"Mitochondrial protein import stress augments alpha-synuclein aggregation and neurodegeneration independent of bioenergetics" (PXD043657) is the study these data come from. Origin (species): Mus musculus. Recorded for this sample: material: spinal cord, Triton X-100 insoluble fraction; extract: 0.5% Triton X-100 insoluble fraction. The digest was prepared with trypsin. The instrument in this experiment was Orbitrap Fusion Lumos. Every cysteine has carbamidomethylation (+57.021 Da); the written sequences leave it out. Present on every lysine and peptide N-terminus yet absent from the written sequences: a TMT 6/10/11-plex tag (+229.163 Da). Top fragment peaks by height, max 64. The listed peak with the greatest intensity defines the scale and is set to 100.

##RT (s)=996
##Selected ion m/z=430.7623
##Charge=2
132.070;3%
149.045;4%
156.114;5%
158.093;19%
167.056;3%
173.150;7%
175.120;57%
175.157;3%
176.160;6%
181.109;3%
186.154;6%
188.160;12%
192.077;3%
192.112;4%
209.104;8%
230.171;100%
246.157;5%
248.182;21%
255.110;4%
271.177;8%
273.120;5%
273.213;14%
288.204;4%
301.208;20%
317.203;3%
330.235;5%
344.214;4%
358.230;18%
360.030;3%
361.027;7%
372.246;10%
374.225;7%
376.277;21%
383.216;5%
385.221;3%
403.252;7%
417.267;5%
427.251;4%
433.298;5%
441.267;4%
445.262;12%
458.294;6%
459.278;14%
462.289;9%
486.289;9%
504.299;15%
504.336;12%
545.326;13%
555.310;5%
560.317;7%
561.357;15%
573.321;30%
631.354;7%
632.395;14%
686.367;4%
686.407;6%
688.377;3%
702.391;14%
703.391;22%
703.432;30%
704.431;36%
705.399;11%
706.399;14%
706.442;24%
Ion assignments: -
Sequence: not identified
Neutral mass: 859.510 Da